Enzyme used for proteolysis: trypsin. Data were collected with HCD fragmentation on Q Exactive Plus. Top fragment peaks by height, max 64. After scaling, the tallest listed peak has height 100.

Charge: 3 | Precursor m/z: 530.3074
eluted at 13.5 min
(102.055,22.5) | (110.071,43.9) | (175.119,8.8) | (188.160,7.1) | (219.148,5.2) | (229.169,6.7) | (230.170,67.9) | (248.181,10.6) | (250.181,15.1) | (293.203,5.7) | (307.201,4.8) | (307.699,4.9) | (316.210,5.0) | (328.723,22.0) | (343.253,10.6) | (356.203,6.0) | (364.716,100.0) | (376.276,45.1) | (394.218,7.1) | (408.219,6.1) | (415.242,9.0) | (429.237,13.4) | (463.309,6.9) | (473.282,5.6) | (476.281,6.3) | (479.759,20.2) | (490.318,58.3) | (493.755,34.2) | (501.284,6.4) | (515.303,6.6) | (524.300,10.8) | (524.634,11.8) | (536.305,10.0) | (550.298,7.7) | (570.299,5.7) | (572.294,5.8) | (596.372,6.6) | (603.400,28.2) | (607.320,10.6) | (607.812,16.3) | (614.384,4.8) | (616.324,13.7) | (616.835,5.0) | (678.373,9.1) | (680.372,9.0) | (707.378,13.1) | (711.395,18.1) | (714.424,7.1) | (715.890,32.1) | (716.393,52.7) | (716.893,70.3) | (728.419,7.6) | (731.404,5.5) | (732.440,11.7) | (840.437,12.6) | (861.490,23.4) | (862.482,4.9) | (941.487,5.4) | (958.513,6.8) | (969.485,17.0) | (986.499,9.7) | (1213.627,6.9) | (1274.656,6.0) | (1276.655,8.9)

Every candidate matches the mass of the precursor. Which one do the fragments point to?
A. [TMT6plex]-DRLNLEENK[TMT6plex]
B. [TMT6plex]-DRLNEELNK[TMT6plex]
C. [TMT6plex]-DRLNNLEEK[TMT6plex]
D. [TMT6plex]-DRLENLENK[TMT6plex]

[TMT6plex]-DRLNEELNK[TMT6plex], option B. Matched b and y ions: 10 for A, 15 for B, 8 for C and 9 for D.

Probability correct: 0.99
What each peak is: {"376.276": "y1", "490.318": "y2", "603.400": "y3", "732.440": "y4", "861.490": "y5", "614.384": "b3", "307.699": "b3 2+", "728.419": "b4", "364.716": "b4 2+", "429.237": "b5 2+", "986.499": "b6", "493.755": "b6 2+", "550.298": "b7 2+", "1213.627": "b8", "607.320": "b8 2+", "714.424": "y4-H2O", "958.513": "y6-NH3", "479.759": "y6-NH3 2+", "536.305": "y7-NH3 2+", "596.372": "b3-H2O", "711.395": "b4-NH3", "356.203": "b4-NH3 2+", "840.437": "b5-NH3", "969.485": "b6-NH3", "524.300": "precursor-H2O 3+", "524.634": "precursor-NH3 3+", "102.055": "imm(E)", "230.170": "tag ion"}